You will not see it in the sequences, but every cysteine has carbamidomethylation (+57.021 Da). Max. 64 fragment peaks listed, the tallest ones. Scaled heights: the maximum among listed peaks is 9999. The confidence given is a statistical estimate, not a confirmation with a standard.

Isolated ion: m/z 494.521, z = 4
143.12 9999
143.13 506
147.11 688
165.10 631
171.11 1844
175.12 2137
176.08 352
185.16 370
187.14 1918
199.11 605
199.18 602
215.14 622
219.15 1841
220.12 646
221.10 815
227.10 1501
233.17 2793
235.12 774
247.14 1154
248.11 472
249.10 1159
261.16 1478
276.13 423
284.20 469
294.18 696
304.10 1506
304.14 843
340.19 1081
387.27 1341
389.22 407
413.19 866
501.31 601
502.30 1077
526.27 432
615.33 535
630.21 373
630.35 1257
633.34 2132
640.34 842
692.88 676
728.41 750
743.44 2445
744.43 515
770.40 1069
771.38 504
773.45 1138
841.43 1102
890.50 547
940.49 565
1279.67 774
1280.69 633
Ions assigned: {"y(1) +R": 175.12, "y(3) +LV": 387.27, "y(4) +D": 502.30, "y(5) +M": 633.34, "y(6) +H": 770.40, "y(7) +A": 841.43, "y(8) +V": 940.49, "y(11) +PEI": 1279.67, "y(11)^2+": 640.34, "b(2) +GI": 171.11, "b(3) +I": 284.20, "y(5)-H2O": 615.33, "b(6)-NH3^2+": 340.19, "a(2)": 143.12, "PE-CO internal": 199.11, "PE internal": 227.10, "IF-CO internal": 233.17, "HP internal": 235.12, "IF internal": 261.16, "FQ internal": 276.13, "IFQ internal": 389.22, "FQH internal": 413.19}
Assignment: GIIFQHPEIVAHMDLVR - high
Mods: none
Elemental formula: C90H143N25O23S
Calculated monoisotopic mass: 1974.0509 Da
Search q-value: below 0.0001
Protein's organism: Bos taurus
Stretches of unproven order: G1-I2, F4-H6, P7-I9, L15-V16

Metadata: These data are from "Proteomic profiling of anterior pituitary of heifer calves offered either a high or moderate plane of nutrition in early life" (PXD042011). Sample from Bos taurus. Experimental condition: material: anterior pituitary; time: 21 weeks of age. Enzyme: trypsin. The instrument was Q Exactive HF, and the fragmentation method was HCD.